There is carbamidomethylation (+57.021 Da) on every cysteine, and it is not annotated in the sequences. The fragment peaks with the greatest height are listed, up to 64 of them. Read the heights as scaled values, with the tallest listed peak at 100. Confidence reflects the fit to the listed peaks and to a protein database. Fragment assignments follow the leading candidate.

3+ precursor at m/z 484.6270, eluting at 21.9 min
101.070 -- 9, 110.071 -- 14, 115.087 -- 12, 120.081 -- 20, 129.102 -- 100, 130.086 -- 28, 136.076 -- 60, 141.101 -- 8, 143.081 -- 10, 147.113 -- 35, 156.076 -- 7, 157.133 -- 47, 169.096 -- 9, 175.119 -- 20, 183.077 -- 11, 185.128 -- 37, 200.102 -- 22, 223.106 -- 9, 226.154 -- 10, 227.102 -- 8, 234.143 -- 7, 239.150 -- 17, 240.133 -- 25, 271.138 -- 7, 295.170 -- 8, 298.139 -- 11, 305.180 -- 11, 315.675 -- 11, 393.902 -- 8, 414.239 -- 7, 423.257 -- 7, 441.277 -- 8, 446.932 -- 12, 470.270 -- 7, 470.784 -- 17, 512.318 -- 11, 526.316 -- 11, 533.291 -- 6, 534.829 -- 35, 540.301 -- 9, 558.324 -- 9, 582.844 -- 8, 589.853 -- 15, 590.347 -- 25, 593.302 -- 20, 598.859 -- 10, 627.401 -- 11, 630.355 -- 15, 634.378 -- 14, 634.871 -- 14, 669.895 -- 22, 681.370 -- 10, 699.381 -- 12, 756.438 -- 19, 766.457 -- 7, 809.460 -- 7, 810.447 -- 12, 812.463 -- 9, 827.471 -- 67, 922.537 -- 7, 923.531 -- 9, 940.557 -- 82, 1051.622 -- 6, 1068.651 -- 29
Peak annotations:
mz,ion
147.113,y1
756.438,y6
827.471,y7
414.239,y7^2
940.557,y8
470.784,y8^2
1068.651,y9
534.829,y9^2
598.859,y10^2
634.378,y11^2
423.257,y11^3
669.895,y12^2
446.932,y12^3
185.128,b2
512.318,b5
129.102,y1-18
130.086,y1-17
809.460,y7-18
810.447,y7-17
922.537,y8-18
923.531,y8-17
1051.622,y9-17
526.316,y9-17^2
589.853,y10-18^2
590.347,y10-17^2
157.133,a2
115.087,internal-AA-28
143.081,internal-AA
200.102,internal-AQ
271.138,internal-AAQ
470.270,internal-LAER
101.070,Q immonium
Proposed sequence: LAAQKLAERPNIK
Confidence in the match: almost certain, 99%
Elemental formula: C64H114N20O18
Error: -1.9 ppm
Intensity explained: 64%
Precursor neutral mass: 1450.859 Da
Order not shown by the fragments: E8-I12

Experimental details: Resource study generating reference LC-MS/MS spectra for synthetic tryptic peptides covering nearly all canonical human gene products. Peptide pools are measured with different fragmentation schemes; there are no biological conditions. Recorded for this sample: run type: standard. The data were collected using HCD fragmentation. The peptides are synthetic standards.